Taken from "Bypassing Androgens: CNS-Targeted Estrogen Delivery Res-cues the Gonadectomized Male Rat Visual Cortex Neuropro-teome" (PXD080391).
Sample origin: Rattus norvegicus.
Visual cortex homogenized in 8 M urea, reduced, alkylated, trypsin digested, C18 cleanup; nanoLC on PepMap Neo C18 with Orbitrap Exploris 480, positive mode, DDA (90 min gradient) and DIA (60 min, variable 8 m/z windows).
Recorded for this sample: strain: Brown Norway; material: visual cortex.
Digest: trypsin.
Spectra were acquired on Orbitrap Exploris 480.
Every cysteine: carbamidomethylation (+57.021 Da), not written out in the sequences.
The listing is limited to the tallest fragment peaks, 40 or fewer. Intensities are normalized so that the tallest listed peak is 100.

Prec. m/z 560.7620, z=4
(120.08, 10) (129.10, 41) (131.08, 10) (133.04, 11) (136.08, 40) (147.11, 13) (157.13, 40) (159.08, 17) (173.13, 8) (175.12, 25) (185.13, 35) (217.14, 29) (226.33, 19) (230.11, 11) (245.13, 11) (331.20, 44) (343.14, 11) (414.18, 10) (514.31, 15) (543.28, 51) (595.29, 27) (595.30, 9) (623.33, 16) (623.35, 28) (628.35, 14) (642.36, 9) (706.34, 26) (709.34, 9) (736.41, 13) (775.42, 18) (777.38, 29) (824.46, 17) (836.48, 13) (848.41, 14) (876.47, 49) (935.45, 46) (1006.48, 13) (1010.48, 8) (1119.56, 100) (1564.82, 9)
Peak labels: imm. C(cam) 133.04, imm. Y 136.08, y1 175.12, y5 595.29, b5 623.33, y6 709.34, b6 736.41, b8 1010.48
Best match: RHEVTICNYEASANPADHR
Assignment confidence: 90%
Alternative assignments: -
PTMs: only the fixed ones | Calculated mass: 2239.0189 Da | Matched intensity: 16% | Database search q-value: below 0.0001 | Residues whose order the peaks leave open: R1-T5, C7-N8, Y9-A13, P15-H18
Likely also present: LASAAYPDPSK (2+, m/z 560.29): y1 147.11, b2 185.13, y3 331.20, y5 543.28, y6 706.34, y7 777.38, y8 848.41, y9 935.45, y10 1006.48